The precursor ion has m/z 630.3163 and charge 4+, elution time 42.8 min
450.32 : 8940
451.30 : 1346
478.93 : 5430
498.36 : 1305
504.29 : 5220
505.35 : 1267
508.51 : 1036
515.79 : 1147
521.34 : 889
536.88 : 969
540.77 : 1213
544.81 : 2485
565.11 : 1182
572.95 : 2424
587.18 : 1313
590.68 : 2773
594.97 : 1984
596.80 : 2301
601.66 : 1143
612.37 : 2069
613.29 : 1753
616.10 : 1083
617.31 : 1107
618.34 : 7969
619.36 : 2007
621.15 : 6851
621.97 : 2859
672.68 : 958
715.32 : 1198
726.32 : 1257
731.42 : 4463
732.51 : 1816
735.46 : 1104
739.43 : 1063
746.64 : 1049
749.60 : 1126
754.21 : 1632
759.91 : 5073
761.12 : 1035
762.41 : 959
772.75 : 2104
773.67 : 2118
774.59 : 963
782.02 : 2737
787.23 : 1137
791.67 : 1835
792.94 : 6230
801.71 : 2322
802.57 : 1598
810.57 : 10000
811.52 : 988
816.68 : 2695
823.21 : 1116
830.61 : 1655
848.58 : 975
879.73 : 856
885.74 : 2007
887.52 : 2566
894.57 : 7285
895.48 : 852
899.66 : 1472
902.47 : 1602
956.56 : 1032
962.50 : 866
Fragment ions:
| m/z | ion |
|---|---|
| 450.32 | y8 2+ |
| 478.93 | y9 2+ |
| 504.29 | y4 |
| 505.35 | y4 M+1 |
| 618.34 | y5 |
| 619.36 | y5 M+1 |
| 715.32 | b8 |
| 731.42 | y6 |
| 732.51 | y6 M+1 |
| 746.64 | b15 2+ |
| 759.91 | y22 3+ |
| 782.02 | b16 2+ |
| 792.94 | y23 3+ |
| 810.57 | b17 2+ |
| 816.68 | y15 2+ or y24 3+ |
| 887.52 | b10 |
| 894.57 | b19 2+ |
| 902.47 | y17 2+ |
| 956.56 | y9 |
Candidates:
1) AAVTGDTVGDPYKDTAGPAINPM[Oxidation]IK (near certain, 99%)
Mods: oxidation on M23
Monoisotopic mass: 2517.2421 Da
Matched intensity: 52%
Backbone bonds with an ion: 10 of 24
Measured neutral mass: 2517.236 Da
Order not shown by the fragments: T4-V8, G9-D10, P11-T15, P18-A19, P22-K25

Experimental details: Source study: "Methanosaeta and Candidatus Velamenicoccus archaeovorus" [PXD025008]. The proteins underwent trypsin digestion. Acquired on LTQ Orbitrap Velos with CID. The fragment scans are low resolution (about ±0.5 m/z).